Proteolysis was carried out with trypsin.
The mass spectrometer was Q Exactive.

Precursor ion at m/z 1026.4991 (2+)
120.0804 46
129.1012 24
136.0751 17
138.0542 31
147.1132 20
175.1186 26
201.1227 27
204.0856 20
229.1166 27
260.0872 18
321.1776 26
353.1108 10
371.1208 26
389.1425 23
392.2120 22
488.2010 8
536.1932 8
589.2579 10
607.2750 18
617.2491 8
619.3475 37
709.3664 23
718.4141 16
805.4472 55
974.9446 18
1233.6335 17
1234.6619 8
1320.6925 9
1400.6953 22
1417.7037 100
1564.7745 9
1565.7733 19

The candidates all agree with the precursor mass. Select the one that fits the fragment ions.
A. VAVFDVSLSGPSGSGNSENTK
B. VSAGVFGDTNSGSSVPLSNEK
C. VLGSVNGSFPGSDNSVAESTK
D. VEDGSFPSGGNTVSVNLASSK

Option: D; peptide: VEDGSFPSGGNTVSVNLASSK. b and y ions that find a matching peak: 1 for A, 1 for B, 1 for C and 13 for D.

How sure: 0.99
Explained peaks: 1417.7037 is y(15); 805.4472 is y(8); 120.0804 is immonium F; 619.3475 is y(6); 229.1166 is b(2); 201.1227 is a(2); 321.1776 is y(3); 129.1012 is y(1)-H2O; 709.3664 is y(15)^2; 392.2120 is y(4); 1400.6953 is y(15)-NH3; 147.1132 is y(1); 260.0872 is internal-DGS; 1233.6335 is y(13); 718.4141 is y(7); 1320.6925 is y(14); 1564.7745 is y(16); 617.2491 is b(6)-H2O; 488.2010 is b(5)